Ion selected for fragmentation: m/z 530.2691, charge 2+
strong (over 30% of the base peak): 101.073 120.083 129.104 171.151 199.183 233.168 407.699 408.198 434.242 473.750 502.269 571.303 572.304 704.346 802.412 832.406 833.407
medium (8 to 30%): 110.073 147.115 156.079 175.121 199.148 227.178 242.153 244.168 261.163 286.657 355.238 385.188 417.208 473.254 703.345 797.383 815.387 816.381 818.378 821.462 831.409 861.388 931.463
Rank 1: unassigned
Observed mass: 1058.524 Da

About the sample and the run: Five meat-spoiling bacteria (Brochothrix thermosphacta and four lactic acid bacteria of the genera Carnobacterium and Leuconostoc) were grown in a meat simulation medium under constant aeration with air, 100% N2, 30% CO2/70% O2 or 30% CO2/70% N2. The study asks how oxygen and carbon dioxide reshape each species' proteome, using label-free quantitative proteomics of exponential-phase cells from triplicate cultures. The sample: material: bacterial cells; medium: meat simulation medium; time: exponential growth phase. Proteolysis was carried out with trypsin. Instrument: Q Exactive HF-X; fragmentation: HCD.